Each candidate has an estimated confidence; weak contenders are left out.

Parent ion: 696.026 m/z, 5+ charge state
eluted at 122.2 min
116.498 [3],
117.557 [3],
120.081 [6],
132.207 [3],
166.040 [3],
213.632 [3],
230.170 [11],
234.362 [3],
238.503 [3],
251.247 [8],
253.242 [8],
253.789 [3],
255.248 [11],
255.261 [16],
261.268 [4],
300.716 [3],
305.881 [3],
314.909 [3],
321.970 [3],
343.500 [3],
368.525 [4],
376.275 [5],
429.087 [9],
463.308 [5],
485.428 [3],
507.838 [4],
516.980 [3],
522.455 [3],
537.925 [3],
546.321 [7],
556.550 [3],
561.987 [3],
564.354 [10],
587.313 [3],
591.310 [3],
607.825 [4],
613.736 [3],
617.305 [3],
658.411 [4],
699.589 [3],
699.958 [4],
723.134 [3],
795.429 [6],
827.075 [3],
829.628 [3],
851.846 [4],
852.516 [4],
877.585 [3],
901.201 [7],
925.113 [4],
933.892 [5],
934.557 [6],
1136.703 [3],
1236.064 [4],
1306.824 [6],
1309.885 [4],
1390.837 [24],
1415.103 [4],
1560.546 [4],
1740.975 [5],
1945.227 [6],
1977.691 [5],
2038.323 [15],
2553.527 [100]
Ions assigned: y1 +K[TMT6plex] 376.275, y2 +S 463.308, y3 +T 564.354, b12 2038.323, b17 2553.527, b17+++ 851.846, b19+++ +FV 933.892, Imm-F 120.081, cleaved tag 230.170
Sequences that fit:
* IAK[TMT6plex]DIK[TMT6plex]PITEIK[TMT6plex]QTGNDFVITSK[TMT6plex] (confidence 65%)

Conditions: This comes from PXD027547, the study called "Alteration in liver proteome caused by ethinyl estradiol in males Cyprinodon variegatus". Biological source: Cyprinodon variegatus. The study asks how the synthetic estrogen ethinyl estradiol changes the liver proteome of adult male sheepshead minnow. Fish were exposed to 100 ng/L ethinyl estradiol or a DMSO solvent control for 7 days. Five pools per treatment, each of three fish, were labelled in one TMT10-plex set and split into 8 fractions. Experimental condition: run type: fraction series; material: liver; sex: male; TMT mix: 5 ethinyl estradiol 100 ng/L pools and 5 solvent control (DMSO) pools; time: 7 days exposure. Proteolysis was carried out with trypsin. Acquired on LTQ Orbitrap Elite.